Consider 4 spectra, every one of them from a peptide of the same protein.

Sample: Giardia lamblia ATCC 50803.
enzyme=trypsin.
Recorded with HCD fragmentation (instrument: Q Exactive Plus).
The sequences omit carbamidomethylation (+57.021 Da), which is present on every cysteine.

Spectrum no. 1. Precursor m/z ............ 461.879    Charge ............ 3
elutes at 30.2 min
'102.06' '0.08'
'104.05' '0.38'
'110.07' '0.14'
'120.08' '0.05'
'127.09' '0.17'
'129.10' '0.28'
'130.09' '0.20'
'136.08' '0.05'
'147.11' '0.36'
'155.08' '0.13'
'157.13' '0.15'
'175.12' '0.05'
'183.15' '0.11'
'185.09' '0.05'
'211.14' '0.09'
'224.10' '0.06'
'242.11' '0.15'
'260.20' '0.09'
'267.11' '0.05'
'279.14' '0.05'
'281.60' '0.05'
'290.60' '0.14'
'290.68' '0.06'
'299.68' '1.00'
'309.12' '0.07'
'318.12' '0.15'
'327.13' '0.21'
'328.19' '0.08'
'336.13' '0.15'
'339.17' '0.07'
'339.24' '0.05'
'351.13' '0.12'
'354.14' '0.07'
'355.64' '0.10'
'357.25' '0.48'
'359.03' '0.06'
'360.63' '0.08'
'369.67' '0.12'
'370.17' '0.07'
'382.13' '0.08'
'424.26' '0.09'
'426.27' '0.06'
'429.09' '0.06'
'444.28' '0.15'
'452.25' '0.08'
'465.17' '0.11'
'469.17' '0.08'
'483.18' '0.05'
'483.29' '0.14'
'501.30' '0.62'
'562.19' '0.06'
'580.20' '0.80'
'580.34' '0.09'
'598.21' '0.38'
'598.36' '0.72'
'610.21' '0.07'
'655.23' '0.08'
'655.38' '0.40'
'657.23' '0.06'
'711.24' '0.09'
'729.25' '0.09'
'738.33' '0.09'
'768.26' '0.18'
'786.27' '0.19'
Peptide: ESHEDMGPGSPLK
Estimated probability: 0.99
Fragment assignments: a1 at 102.06; Imm-M at 104.05; Imm-H at 110.07; int(GP-CO) at 127.09; y1-H2O at 129.10; y1-NH3 at 130.09; y1 at 147.11; int(GP) at 155.08; int(PL-CO) at 183.15; int(SP) at 185.09; int(PL) at 211.14; int(PGS-H2O) at 224.10; int(PGS) at 242.11; y2 at 260.20; int(HE) at 267.11; b5-H2O^2 at 290.60; y6-H2O^2 at 290.68; y6^2 at 299.68; y7^2 at 328.19; b3-H2O at 336.13; int(PGSP) at 339.17; y3-H2O at 339.24; b3 at 354.14; y3 at 357.25; int(HED) at 382.13; y4-H2O at 426.27; y4 at 444.28; int(PGSPL) at 452.25; b4-H2O at 465.17; int(SHED) at 469.17; b4 at 483.18; y5-H2O at 483.29; y5 at 501.30; b5-H2O at 580.20; b5 at 598.21; y6 at 598.36; y7 at 655.38; b6-H2O at 711.24; b6 at 729.25; b7-H2O at 768.26; b7 at 786.27

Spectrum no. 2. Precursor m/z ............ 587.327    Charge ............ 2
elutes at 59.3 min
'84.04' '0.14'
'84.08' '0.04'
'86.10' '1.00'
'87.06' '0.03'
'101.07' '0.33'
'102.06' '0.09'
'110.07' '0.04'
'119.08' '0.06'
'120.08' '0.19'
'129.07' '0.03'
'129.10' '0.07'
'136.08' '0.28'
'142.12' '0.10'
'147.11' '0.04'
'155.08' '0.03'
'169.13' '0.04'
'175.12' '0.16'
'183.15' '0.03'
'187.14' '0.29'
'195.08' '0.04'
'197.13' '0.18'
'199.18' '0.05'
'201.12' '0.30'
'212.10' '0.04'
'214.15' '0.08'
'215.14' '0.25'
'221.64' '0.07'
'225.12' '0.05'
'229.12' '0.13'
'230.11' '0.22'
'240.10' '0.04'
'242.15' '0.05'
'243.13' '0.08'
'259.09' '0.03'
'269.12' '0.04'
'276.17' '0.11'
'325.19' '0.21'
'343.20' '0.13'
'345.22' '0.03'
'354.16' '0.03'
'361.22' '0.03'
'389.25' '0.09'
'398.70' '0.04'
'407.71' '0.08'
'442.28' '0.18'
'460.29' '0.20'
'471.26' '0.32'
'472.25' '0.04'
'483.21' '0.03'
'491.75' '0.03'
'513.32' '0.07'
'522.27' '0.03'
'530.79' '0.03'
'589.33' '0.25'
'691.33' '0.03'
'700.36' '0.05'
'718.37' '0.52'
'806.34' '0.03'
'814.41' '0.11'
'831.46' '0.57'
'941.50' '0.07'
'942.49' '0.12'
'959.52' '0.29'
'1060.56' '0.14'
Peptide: ITQLEEALTR
Estimated probability: 0.99
Fragment assignments: Imm-E-H2O at 84.04; Imm-L/I at 86.10; Imm-Q at 101.07; Imm-E at 102.06; y1 at 175.12; a2 at 187.14; b2-H2O at 197.13; int(TQ-H2O) at 212.10; int(QL-CO) at 214.15; b2 at 215.14; int(LE-H2O) at 225.12; int(TQ) at 230.11; int(QL) at 242.15; int(LE) at 243.13; int(EE) at 259.09; y2 at 276.17; b3-H2O at 325.19; b3 at 343.20; y3 at 389.25; y4-H2O at 442.28; y4 at 460.29; y8-H2O^2 at 471.26; y9-NH3^2 at 522.27; y9^2 at 530.79; y5 at 589.33; y6-H2O at 700.36; y6 at 718.37; y7 at 831.46; y8-H2O at 941.50; y8-NH3 at 942.49; y8 at 959.52; y9 at 1060.56

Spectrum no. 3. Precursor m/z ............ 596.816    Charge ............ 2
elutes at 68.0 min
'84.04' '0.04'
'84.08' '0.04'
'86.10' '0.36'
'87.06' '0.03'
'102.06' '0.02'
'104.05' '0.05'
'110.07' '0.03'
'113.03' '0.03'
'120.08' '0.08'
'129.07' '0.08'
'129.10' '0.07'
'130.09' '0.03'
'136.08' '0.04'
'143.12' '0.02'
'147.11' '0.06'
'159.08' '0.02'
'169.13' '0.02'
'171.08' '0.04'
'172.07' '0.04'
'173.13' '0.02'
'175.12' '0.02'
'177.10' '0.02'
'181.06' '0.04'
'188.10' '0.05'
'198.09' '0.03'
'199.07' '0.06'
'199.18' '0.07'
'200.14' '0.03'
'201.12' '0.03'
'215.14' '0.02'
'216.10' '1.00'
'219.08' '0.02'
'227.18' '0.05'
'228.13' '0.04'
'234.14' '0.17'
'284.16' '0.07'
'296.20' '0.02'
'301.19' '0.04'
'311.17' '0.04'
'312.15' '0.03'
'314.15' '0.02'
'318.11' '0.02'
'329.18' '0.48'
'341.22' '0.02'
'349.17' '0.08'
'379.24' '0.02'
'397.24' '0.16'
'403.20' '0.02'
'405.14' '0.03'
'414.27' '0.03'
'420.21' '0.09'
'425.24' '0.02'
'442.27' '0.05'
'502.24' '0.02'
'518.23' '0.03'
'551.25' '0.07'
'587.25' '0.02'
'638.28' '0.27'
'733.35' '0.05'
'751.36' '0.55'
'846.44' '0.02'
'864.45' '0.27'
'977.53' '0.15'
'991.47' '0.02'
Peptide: TNLILSMADSK
Estimated probability: 0.99
Fragment assignments: Imm-K-NH3 at 84.08; Imm-L/I at 86.10; Imm-N at 87.06; Imm-M at 104.05; y1-H2O at 129.10; y1-NH3 at 130.09; y1 at 147.11; int(LS-CO) at 173.13; a2 at 188.10; b2-H2O at 198.09; b2-NH3 at 199.07; int(LI-CO) at 199.18; int(NL-CO) at 200.14; int(LS) at 201.12; b2 at 216.10; int(SM) at 219.08; int(LI) at 227.18; int(NL) at 228.13; y2 at 234.14; a3 at 301.19; b3-H2O at 311.17; b3-NH3 at 312.15; int(MAD) at 318.11; b3 at 329.18; int(NLI) at 341.22; y3 at 349.17; int(LSMA) at 403.20; int(SMAD) at 405.14; a4 at 414.27; y4 at 420.21; b4-NH3 at 425.24; b4 at 442.27; y5 at 551.25; y6 at 638.28; y7-H2O at 733.35; y7 at 751.36; y8-H2O at 846.44; y8 at 864.45; y9 at 977.53

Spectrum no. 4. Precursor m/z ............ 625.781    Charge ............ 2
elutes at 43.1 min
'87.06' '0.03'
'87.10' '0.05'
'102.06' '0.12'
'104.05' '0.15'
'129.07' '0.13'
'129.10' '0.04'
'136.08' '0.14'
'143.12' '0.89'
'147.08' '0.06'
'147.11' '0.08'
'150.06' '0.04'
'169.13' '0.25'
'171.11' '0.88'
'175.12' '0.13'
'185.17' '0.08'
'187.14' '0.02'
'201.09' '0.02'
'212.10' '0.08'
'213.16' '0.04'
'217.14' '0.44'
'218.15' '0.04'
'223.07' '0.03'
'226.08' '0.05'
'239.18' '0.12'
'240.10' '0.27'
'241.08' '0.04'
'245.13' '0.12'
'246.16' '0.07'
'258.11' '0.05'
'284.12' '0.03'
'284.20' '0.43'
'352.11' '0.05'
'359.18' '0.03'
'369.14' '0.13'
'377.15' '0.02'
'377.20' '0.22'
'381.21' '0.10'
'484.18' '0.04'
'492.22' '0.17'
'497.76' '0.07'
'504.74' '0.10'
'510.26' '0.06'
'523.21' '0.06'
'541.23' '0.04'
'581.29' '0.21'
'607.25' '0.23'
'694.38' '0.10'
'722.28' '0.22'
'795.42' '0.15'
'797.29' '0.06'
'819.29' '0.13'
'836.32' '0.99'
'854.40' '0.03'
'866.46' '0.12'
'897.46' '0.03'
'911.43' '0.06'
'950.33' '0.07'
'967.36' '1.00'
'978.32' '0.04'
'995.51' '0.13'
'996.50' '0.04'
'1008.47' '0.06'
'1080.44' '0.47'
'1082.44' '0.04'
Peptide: AVIMNDDDMAR
Estimated probability: 0.99
Fragment assignments: Imm-N at 87.06; Imm-M at 104.05; a2 at 143.12; b2 at 171.11; y1 at 175.12; int(VI-CO) at 185.17; int(VI) at 213.16; int(IM-CO) at 217.14; int(IM) at 245.13; y2 at 246.16; b3 at 284.20; int(IMN) at 359.18; y3 at 377.20; y8^2 at 484.18; y4 at 492.22; y5 at 607.25; y6 at 722.28; y7-NH3 at 819.29; y7 at 836.32; y8-NH3 at 950.33; y8 at 967.36; y9 at 1080.44

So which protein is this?
Ankyrin repeat protein 1 (GL50803_009030, A8BXV9, Giardia intestinalis).

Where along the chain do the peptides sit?
AVIMNDDDMAR (44-54), ESHEDMGPGSPLK (154-166), ITQLEEALTR (277-286), TNLILSMADSK (318-328).

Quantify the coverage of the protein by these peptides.
In residues: 45 of 330, or 14%.